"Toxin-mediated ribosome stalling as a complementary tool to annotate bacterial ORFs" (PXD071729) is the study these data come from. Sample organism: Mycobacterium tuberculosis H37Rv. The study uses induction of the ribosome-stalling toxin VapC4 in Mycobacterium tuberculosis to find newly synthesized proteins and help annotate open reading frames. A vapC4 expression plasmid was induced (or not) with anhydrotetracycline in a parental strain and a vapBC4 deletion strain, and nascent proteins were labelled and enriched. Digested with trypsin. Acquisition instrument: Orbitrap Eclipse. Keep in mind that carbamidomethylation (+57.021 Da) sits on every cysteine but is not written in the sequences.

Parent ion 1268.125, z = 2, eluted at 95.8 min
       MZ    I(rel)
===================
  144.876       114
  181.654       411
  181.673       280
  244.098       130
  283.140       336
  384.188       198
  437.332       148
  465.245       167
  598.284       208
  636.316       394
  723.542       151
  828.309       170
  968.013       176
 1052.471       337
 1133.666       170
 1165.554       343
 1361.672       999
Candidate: FTLPANTVDGGTPVIATEDATSAMR, probability 60%; alternatively none of these, probability 40%
Measured neutral mass: 2534.235 Da
Peak annotations: 283.140 = PAN internal, 384.188 = PANT internal, 598.284 = PANTVD internal, 636.316 = y6, 1052.471 = y10, 1165.554 = y11, 1361.672 = y13